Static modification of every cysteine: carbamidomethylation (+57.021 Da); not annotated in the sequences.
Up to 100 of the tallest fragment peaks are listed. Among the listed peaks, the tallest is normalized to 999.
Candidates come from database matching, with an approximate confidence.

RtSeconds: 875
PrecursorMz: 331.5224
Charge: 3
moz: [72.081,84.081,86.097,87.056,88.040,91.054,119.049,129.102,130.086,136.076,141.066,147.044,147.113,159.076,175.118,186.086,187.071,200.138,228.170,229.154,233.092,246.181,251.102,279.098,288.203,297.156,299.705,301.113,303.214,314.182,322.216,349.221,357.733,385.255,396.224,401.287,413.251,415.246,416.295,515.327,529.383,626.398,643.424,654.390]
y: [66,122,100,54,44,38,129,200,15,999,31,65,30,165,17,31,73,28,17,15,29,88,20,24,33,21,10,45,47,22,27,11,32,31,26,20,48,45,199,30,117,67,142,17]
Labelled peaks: 84.081 [imm K-NH3]; 86.097 [imm L/I]; 87.056 [imm N]; 88.040 [imm D]; 129.102 [y1-H2O]; 130.086 [y1-NH3]; 136.076 [imm Y]; 147.113 [y1]; 159.076 [DA-CO internal]; 186.086 [AN internal]; 187.071 [DA internal]; 200.138 [y3-NH3(2+)]; 251.102 [a2]; 279.098 [b2]; 301.113 [DAN internal]; 303.214 [y2]; 322.216 [y5(2+)]; 349.221 [y6-NH3(2+)]; 357.733 [y6(2+)]; 415.246 [y7(2+)]; 416.295 [y3]; 529.383 [y4]; 626.398 [y5-NH3]; 643.424 [y5]
Interpretation: YDANLIRK (confidence 0.99)
Elemental formula: C44H73N13O13
Intensity explained: 78%
Protein: Uncharacterized protein (SMACR_12071, A0A8S8ZY69)
Protein positions: 640-647
Precursor neutral mass: 991.545 Da

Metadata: The origin of the sample is Sordaria macrospora. Recorded for this sample: strain: R19027 (wild type); genotype: wild type; genome: PRJNA391581; material: mycelium; time: 7 days; medium: BMM liquid medium; method: trypsin digestion, pH 8. The digest was prepared with trypsin.